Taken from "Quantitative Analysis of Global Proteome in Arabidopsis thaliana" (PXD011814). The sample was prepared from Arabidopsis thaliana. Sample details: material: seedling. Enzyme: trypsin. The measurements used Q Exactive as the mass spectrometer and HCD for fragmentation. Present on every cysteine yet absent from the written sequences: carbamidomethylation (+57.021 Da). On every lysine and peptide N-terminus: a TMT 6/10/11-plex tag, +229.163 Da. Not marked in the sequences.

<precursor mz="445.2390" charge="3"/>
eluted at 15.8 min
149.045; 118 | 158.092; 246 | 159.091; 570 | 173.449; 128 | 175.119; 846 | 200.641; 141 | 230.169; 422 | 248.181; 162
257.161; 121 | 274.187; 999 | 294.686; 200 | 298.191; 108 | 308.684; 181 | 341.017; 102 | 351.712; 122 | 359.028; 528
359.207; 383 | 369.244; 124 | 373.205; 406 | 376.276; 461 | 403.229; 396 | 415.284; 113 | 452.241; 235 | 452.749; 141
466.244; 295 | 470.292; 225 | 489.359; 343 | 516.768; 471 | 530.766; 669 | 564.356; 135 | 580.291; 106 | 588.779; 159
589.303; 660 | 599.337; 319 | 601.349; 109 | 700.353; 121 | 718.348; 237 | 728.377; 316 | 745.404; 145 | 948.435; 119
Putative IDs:
1. RTEEWEVR: 99%
Theoretical neutral mass: 1332.6989 Da
Explained intensity: 61%
Cleavages seen: 6 of 7
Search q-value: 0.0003
Neutral mass: 1332.695 Da
Stretches of unproven order: T2-E3
Assigned peaks: {"y1-NH3+": 158.092, "imm(W)": 159.091, "y1+": 175.119, "cleaved tag": 230.169, "y2-NH3+": 257.161, "y2+": 274.187, "b3++": 308.684, "b4++": 373.205, "y3+": 403.229, "b5++": 466.244, "b2-NH3+": 470.292, "b6++": 530.766, "y4+": 589.303, "b3-NH3+": 599.337, "y5+": 718.348, "b4-NH3+": 728.377, "b4+": 745.404, "y7+": 948.435}